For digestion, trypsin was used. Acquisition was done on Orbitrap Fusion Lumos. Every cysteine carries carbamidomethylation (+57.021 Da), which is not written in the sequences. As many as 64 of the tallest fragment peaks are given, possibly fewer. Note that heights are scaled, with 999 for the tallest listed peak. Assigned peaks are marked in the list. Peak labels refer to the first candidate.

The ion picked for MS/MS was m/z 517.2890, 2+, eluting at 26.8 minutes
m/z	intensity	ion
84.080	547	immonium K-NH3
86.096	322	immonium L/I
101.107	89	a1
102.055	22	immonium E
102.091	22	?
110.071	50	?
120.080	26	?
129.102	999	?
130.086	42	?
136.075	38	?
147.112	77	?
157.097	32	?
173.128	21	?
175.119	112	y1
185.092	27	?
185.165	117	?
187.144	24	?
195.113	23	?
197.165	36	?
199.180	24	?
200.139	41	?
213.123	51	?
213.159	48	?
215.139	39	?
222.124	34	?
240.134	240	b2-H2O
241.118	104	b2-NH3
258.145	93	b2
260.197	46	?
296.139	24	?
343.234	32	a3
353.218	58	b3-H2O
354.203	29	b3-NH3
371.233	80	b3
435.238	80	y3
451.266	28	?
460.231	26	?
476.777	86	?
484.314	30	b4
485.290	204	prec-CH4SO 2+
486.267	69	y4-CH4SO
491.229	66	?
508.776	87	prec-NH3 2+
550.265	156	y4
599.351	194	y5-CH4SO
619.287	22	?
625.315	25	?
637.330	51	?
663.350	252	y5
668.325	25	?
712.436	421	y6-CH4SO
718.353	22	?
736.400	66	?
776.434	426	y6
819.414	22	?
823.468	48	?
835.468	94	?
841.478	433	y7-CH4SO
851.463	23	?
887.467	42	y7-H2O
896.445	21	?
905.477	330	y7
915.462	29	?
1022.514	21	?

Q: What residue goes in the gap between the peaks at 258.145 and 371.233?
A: The peaks are 113.088 apart, matching leucine or isoleucine (L/I) with residue mass 113.084.

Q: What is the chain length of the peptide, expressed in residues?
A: A total of 8 residues.

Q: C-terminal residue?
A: The residue is arginine (R).

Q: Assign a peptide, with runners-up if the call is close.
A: {"KEIIDM(+15.99)LR": 0.99}
Probable second peptide in the scan: AKVVADYLR [z=2] - 200.139 [b2] | 451.266 [y3] | 637.330 [y5] | 736.400 [y6] | 835.468 [y7]